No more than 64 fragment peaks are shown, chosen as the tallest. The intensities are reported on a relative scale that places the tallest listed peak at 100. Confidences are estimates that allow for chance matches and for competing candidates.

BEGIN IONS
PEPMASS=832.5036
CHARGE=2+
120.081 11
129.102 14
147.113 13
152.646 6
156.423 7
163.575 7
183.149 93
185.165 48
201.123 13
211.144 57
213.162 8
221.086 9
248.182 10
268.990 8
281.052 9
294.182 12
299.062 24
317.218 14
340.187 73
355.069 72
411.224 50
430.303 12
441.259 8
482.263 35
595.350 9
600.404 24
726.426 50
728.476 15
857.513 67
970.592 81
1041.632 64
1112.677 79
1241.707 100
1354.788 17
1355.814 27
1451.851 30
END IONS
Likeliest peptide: VIPLEAALEQGLLAVK
Confidence: 99%
Mods: none; Formula: C77H134N18O22; Theoretical neutral mass: 1662.9920 Da; Error: +0.4 ppm; Share of listed intensity explained: 81%; Bond coverage: 12 of 15; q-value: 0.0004; Protein match: Uncharacterized protein LOC113494126 isoform X1 (LOC113494126, A0A7E5VIJ3); Protein positions: 3004-3019; Protein's organism: Trichoplusia ni; Observed mass: 1662.993 Da; Stretches of unproven order: V1-I2, G11-L12, A14-V15
Labelled peaks: 129.10 (y1-H2O) | 147.11 (y1) | 183.15 (internal IP-CO) | 185.17 (a2) | 211.14 (internal IP) | 213.16 (b2) | 317.22 (y3) | 340.19 (internal PLE) | 411.22 (internal PLEA) | 430.30 (y4) | 482.26 (internal PLEAA) | 595.35 (internal PLEAAL) | 600.40 (y6) | 726.43 (y14++) | 728.48 (y7) | 857.51 (y8) | 970.59 (y9) | 1041.63 (y10) | 1112.68 (y11) | 1241.71 (y12) | 1354.79 (y13) | 1451.85 (y14)

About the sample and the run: Species listed for the study: Spodoptera frugiperda and Trichoplusia ni. Conditions of this sample: strain: High Five; material: cells; extract: tryptic peptides, high pH reversed-phase prefractionated; method: MaxQuant Andromeda peak list, HCD FTMS. Enzyme used for proteolysis: trypsin. Processing: isotope clusters collapsed and converted to charge 1; other peaks left as measured.